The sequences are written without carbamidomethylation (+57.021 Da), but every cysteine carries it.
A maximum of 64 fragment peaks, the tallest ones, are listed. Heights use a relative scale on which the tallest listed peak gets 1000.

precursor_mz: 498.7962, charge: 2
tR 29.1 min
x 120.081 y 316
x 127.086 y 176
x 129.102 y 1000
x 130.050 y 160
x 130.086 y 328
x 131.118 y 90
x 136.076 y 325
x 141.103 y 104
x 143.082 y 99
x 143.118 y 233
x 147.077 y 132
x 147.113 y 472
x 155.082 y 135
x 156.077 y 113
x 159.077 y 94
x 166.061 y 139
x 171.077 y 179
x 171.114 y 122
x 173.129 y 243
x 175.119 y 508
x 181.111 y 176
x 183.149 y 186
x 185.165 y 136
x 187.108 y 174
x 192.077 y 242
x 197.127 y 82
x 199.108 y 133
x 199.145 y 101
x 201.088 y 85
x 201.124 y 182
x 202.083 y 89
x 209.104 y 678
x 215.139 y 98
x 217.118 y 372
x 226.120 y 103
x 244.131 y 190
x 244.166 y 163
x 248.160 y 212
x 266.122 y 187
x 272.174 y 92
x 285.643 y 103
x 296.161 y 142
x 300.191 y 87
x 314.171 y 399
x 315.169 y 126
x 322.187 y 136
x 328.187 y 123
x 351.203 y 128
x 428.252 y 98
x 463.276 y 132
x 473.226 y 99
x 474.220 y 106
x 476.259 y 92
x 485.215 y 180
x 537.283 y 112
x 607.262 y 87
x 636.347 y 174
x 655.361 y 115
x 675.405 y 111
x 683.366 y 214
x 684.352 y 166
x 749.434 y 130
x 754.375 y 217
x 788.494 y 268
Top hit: AHLTNVLTK
Posterior probability: 99%
Modified residues: none | Theoretical neutral mass: 995.5764 Da | Error: +1.5 ppm | Backbone bonds with an ion: 7 of 8
Labelled peaks:
129.102	y1-H2O
130.086	y1-NH3
147.113	y1
181.111	a2
209.104	b2
248.160	y2
315.169	int TNV
322.187	b3
428.252	int LTNV
463.276	y8++
537.283	b5
636.347	b6
675.405	y6
749.434	b7
788.494	y7

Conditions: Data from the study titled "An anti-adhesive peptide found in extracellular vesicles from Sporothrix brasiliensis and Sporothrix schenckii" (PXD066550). This sample is of Sporothrix sp. origin. EVs lyophilized, bead-lysed in 8 M urea, reduced (DTT), alkylated (iodoacetamide), trypsin-digested, stage-tip desalted; nanoLC C18 90-min gradient on Orbitrap Exploris 480, DDA with HCD. The peptides result from digestion with trypsin. The fragmentation method was HCD, and the measurements were made on Orbitrap Exploris 480.